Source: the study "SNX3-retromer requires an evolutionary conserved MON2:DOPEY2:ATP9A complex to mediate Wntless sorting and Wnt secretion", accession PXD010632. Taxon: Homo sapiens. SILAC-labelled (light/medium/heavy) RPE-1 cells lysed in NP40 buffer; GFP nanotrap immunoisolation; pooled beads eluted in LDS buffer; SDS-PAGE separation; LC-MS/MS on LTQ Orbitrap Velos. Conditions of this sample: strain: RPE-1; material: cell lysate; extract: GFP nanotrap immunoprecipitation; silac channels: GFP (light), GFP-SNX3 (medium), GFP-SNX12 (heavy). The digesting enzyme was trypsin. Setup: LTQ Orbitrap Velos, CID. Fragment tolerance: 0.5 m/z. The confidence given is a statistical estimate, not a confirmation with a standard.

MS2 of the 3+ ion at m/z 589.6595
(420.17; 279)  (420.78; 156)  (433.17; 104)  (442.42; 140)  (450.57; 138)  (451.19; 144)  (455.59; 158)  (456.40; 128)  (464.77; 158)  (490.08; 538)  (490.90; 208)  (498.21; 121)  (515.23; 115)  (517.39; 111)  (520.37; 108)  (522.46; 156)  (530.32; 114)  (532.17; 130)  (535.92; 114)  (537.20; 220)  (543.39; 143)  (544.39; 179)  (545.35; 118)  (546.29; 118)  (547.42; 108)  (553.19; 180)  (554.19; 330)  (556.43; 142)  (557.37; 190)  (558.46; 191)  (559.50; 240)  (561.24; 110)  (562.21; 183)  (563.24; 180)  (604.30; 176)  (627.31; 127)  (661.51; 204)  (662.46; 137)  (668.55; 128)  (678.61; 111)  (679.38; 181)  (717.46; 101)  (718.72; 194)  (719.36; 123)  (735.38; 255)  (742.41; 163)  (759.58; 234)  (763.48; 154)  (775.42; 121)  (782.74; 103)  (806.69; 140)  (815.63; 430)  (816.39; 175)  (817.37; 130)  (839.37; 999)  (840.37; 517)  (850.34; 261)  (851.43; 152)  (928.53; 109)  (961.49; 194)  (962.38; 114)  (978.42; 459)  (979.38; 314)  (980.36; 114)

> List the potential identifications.
K[Label:13C(6)15N(2)]IDQEGK[Label:13C(6)15N(2)]IPDETLEK[Label:13C(6)15N(2)] 0.99

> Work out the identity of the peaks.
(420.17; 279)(none)  (420.78; 156)(none)  (433.17; 104)(none)  (442.42; 140)(none)  (450.57; 138)(none)  (451.19; 144)(none)  (455.59; 158)(none)  (456.40; 128)(none)  (464.77; 158)(b8++)  (490.08; 538)(none)  (490.90; 208)(none)  (498.21; 121)(y4)  (515.23; 115)(none)  (517.39; 111)(none)  (520.37; 108)(none)  (522.46; 156)(none)  (530.32; 114)(none)  (532.17; 130)(none)  (535.92; 114)(none)  (537.20; 220)(none)  (543.39; 143)(none)  (544.39; 179)(none)  (545.35; 118)(none)  (546.29; 118)(none)  (547.42; 108)(none)  (553.19; 180)(none)  (554.19; 330)(none)  (556.43; 142)(none)  (557.37; 190)(none)  (558.46; 191)(none)  (559.50; 240)(none)  (561.24; 110)(none)  (562.21; 183)(none)  (563.24; 180)(none)  (604.30; 176)(b5-H2O)  (627.31; 127)(y5)  (661.51; 204)(none)  (662.46; 137)(none)  (668.55; 128)(none)  (678.61; 111)(none)  (679.38; 181)(b6)  (717.46; 101)(none)  (718.72; 194)(none)  (719.36; 123)(none)  (735.38; 255)(none)  (742.41; 163)(y6)  (759.58; 234)(y13++)  (763.48; 154)(none)  (775.42; 121)(none)  (782.74; 103)(none)  (806.69; 140)(none)  (815.63; 430)(b7 or y14++)  (816.39; 175)(none)  (817.37; 130)(none)  (839.37; 999)(y7)  (840.37; 517)(y7 isotope)  (850.34; 261)(none)  (851.43; 152)(none)  (928.53; 109)(b8)  (961.49; 194)(none)  (962.38; 114)(none)  (978.42; 459)(none)  (979.38; 314)(none)  (980.36; 114)(none)

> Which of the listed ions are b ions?
b6 and b8.

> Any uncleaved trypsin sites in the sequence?
None.

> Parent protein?
Complex I assembly factor ACAD9, mitochondrial (ACAD9, Q9H845), residues 86 to 100.

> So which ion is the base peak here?
What appears at m/z 839.37 is y7, namely the last 7 residues (PDETLEK), charge 1+.